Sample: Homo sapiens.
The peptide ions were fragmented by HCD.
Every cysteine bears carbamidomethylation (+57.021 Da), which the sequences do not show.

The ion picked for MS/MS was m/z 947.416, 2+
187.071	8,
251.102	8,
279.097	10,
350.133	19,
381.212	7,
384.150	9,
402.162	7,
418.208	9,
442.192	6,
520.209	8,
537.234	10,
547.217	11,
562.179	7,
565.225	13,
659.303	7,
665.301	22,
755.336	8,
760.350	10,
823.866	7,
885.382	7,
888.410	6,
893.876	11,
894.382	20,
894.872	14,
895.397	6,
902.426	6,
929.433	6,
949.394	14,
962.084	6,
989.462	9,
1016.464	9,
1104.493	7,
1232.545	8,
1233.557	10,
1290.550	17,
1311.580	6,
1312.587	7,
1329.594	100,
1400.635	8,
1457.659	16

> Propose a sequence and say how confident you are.
GEYSGAPSEQQTYDYAK
Match confidence: 0.90

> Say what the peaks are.
187.071 b2, 251.102 internal YS, 279.097 internal YD, 350.133 b3, 381.212 y3, 442.192 internal PSEQ, 537.234 a6, 547.217 b6-H2O, 565.225 b6, 659.303 y5, 665.301 y11++, 760.350 y6, 888.410 y7, 1016.464 y8, 1232.545 y10, 1233.557 y10 M+1, 1311.580 y11-H2O, 1312.587 y11-H2O M+1, 1329.594 y11, 1400.635 y12, 1457.659 y13